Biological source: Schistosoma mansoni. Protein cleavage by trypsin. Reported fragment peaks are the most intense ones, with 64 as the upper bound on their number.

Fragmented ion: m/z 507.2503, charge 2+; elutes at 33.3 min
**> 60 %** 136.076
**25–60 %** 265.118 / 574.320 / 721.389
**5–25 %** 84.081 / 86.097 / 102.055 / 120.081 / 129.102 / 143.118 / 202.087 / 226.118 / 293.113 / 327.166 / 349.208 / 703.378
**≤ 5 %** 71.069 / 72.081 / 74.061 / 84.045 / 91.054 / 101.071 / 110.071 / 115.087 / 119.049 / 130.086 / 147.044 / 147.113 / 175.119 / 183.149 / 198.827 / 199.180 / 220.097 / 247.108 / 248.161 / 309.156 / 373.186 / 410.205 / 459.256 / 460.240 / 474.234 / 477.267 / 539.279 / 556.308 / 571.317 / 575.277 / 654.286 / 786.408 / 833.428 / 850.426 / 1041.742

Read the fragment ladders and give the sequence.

The precursor's neutral mass is 1012.486 Da, given m/z 507.2503 and charge 2+.

Beginning at water plus a proton (19.018), read the y ions from the C-terminus:
y1 147.113: +128.095 = K
y2 248.161: +101.048 = T
y3 349.208: +101.047 = T
y4 477.267: +128.059 = Q
y5 574.320: +97.053 = P
y6 721.389: +147.069 = F
y7 850.426: +129.037 = E
From the final y ion to the whole peptide (MH+): 163.07 = Y

Match = YEFPQTTK, mass (calc.) = 1012.487 Da.

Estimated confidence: almost certain
Fragment ions:
147.113: y1+ +K
248.161: y2+ +T
349.208: y3+ +T
477.267: y4+ +Q
574.320: y5+ +P
721.389: y6+ +F
850.426: y7+ +E
293.113: b2+ +YE
129.102: y1-H2O+
130.086: y1-NH3+
459.256: y4-H2O+
460.240: y4-NH3+
556.308: y5-H2O+
703.378: y6-H2O+
265.118: a2+
226.118: int PQ
309.156: int PQT-H2O
327.166: int PQT
373.186: int FPQ
474.234: int FPQT
74.061: imm. T
84.045: imm. E-H2O
84.081: imm. K-NH3
101.071: imm. Q
102.055: imm. E
120.081: imm. F
136.076: imm. Y